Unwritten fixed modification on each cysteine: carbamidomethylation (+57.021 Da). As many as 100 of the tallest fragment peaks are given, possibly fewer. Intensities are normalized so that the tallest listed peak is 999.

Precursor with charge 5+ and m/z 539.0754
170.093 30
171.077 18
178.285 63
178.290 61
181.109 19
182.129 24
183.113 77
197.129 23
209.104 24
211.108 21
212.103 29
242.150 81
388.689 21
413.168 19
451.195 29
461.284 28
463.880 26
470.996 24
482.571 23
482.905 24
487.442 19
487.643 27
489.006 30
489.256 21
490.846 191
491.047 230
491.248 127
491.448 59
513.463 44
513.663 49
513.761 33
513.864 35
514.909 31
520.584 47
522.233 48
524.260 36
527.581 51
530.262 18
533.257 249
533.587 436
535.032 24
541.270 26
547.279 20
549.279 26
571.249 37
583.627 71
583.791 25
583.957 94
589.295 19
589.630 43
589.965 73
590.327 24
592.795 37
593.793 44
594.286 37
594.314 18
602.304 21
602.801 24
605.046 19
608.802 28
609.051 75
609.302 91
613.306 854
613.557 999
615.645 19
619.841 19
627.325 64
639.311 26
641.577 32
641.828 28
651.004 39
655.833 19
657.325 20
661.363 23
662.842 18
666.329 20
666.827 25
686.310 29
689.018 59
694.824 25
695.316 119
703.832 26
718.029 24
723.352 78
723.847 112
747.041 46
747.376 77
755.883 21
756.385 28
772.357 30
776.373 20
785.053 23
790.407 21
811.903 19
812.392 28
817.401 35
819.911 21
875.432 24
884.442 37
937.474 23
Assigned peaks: 461.284 (y4); 590.327 (y5); 661.363 (y6); 790.407 (y7); 937.474 (y8); 594.314 (y10++); 662.842 (y11++); 755.883 (y12++); 819.911 (y13++); 589.630 (y14+++); 627.325 (y15+++); 651.004 (y16+++); 689.018 (y17+++); 718.029 (y18+++); 747.041 (y19+++); 785.053 (y20+++); 817.401 (y21+++); 490.846 (y21^5); 513.463 (y22^5); 242.150 (b3); 812.392 (b9); 747.376 (y12-NH3++); 875.432 (y14-NH3++); 609.302 (b7-H2O); 491.047 (y21^5 isotope); 491.248 (y21^5 2nd isotope); 491.448 (y21^5 3rd isotope); 513.663 (y22^5 isotope); 513.864 (y22^5 2nd isotope); 589.965 (y14+++ isotope); 756.385 (y12++ isotope)
Top candidate: AGLPNSSNALQQWHHLFEAEGTKR (90%)
Formula: C118H179N37O36
Precursor mass error: +3.4 ppm
Explained intensity: 26%
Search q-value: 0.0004
Observed mass: 2690.341 Da
Stretches of unproven order: A1-G2, H15-L16, G21-R24

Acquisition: Species sampled: Escherichia coli. Sample details: fraction: peptide SEC fraction 8. The digest was prepared with trypsin. MS/MS on Orbitrap Fusion Lumos, fragmentation by HCD.